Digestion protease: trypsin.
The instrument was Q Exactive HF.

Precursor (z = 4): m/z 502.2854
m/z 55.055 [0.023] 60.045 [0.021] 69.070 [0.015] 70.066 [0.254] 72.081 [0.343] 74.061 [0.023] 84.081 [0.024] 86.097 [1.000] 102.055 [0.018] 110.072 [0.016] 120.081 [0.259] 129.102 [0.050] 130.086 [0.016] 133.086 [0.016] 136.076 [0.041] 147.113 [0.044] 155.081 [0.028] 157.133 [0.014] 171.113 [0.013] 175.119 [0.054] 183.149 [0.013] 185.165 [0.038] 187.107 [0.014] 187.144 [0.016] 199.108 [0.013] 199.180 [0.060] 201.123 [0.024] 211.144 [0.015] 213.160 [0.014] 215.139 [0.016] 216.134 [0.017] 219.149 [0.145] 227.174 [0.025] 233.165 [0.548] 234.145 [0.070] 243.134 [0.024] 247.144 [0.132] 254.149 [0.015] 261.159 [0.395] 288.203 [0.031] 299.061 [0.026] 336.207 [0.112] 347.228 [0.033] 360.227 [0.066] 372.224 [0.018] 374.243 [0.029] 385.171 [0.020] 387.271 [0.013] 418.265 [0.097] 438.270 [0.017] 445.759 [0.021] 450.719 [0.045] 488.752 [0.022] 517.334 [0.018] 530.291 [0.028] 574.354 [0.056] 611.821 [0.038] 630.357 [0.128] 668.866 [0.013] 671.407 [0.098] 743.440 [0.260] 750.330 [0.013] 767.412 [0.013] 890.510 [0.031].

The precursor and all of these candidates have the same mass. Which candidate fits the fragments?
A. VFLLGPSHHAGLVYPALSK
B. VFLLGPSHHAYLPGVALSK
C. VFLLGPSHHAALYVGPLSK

B
Matching b and y ions: 9 for A, 14 for B and 8 for C.

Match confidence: almost certain, 99%
Assignments: 60.045 (immonium S) | 70.066 (immonium P) | 72.081 (immonium V) | 74.061 (y1++) | 84.081 (immonium K-NH3) | 86.097 (immonium L/I) | 110.072 (immonium H) | 120.081 (immonium F) | 129.102 (y1-H2O+) | 130.086 (y1-NH3+) | 136.076 (immonium Y) | 147.113 (y1+) | 155.081 (internal-GP) | 171.113 (internal-LG) | 183.149 (internal-LP-CO) | 199.180 (internal-LL-CO) | 201.123 (y4-NH3++) | 211.144 (internal-LP) | 216.134 (y2-H2O+) | 219.149 (a2+) | 227.174 (internal-LL) | 234.145 (y2+) | 247.144 (b2+) | 254.149 (internal-PGV) | 336.207 (y7++) | 347.228 (y3+) | 360.227 (b3+) | 418.265 (y4+) | 438.270 (internal-PGVAL) | 517.334 (y5+) | 530.291 (b10++) | 574.354 (y6+) | 611.821 (b11++) | 671.407 (y7+) | 767.412 (y15++)
Probably co-isolated: IFLENVIR/2 at m/z 502.30, with 175.119 (y1+) | 261.159 (b2+) | 288.203 (y2+) | 374.243 (b3+) | 387.271 (y3+) | 630.357 (y5+) | 743.440 (y6+) | 890.510 (y7+)